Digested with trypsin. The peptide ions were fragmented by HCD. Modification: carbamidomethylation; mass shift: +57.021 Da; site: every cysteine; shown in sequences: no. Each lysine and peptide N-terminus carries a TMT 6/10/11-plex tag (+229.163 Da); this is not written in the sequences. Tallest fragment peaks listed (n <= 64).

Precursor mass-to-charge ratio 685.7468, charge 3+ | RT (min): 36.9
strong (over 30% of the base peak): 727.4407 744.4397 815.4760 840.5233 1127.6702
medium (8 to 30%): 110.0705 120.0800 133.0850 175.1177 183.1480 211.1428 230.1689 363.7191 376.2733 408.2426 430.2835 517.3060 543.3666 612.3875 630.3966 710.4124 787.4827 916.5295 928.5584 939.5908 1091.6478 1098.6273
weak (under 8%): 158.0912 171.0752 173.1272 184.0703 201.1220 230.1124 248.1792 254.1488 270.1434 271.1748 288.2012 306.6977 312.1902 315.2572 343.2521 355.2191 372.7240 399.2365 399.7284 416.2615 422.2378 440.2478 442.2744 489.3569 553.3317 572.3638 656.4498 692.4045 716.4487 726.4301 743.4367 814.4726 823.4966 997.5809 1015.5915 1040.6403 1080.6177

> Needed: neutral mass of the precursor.
Applying (m/z − 1.00728) × 3 yields 2054.219 Da.

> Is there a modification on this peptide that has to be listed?
Modifications to report: none.

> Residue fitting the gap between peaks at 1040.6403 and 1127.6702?
Between the peaks lies a gap of 87.0299, matching serine (S), for which the residue mass is 87.0320.

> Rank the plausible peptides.
LSLSNAISTVLPLTQLR
Conf.: almost certain

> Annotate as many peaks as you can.
y1 +R = 175.1177; y2 +L = 288.2012; y3 +Q = 416.2615; y4 +T = 517.3060; y6 +PL = 727.4407; y7 +L = 840.5233; y8 +V = 939.5908; y9 +T = 1040.6403; y10 +S = 1127.6702; b1 +L = 343.2521; b2 +S = 430.2835; b3 +L = 543.3666; b4 +S = 630.3966; b5 +N = 744.4397; b6 +A = 815.4760; b7 +I = 928.5584; b8 +S = 1015.5915; y1-NH3 = 158.0912; y2-NH3 = 271.1748; y3-NH3 = 399.2365; y6-NH3 = 710.4124; y6-H2O++ = 355.2191; y7-NH3 = 823.4966; b4-H2O = 612.3875; b5-H2O = 726.4301; b8-H2O = 997.5809; b9-H2O = 1098.6273; a1 = 315.2572; a5 = 716.4487; a6 = 787.4827; SL-CO internal = 173.1272; LP-CO internal = 183.1480; SL internal = 201.1220; LP internal = 211.1428; TQ internal = 230.1124; PLT internal = 312.1902; PLTQ internal = 440.2478; PLTQL internal = 553.3317; whole tag = 230.1689

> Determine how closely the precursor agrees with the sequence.
Calculated m/z 685.7507 implies an error of -5.7 ppm.